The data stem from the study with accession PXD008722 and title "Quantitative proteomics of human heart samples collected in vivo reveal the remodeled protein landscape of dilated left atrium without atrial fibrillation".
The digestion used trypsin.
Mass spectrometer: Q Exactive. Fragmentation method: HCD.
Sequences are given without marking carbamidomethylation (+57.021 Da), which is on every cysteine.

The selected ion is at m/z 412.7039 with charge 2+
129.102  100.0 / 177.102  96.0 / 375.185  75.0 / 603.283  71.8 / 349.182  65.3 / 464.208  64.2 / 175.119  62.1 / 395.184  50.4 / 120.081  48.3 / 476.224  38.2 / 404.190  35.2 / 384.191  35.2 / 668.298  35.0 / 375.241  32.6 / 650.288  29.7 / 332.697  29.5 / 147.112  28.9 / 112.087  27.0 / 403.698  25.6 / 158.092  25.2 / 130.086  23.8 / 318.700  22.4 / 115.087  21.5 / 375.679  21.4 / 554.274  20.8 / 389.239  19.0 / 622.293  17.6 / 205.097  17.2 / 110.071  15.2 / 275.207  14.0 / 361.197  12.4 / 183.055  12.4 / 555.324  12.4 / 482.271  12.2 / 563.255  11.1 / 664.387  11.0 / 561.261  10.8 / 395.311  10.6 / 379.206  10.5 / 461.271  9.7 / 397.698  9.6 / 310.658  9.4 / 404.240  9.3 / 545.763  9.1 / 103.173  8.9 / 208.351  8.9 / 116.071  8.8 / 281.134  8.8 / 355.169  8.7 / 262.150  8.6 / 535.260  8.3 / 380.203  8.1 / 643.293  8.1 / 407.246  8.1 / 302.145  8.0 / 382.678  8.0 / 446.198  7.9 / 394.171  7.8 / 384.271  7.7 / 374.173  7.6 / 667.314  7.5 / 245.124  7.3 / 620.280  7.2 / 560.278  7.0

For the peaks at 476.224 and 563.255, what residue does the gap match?
A difference of 87.031 is observed; it matches serine (S), residue mass 87.032.

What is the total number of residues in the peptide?
The peptide is 7 residues long.

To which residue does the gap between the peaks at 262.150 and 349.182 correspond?
It works out to 87.032, which fits serine (S) (residue mass 87.032).

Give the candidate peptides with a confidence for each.
1. GFRDSSR [confident]

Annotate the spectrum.
112.09 = immonium R-NH3, 120.08 = immonium F, 158.09 = y1-NH3, 175.12 = y1, 177.10 = a2, 205.10 = b2, 245.12 = y2-NH3, 262.15 = y2, 302.15 = y5-NH3(2+), 310.66 = y5(2+), 349.18 = y3, 361.20 = b3, 375.19 = y6-H2O(2+), 375.68 = y6-NH3(2+), 384.19 = y6(2+), 403.70 = precursor-H2O(2+), 404.19 = precursor-NH3(2+), 446.20 = y4-H2O, 464.21 = y4, 476.22 = b4, 535.26 = a5, 563.26 = b5, 603.28 = y5-NH3, 622.29 = a6, 650.29 = b6

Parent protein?
T-box transcription factor TBX20 (TBX20, Q9UMR3), residues 285 to 291.

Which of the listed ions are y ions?
y1, y2, y3, y4, y5 and y6.

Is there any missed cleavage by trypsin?
1, namely after R3.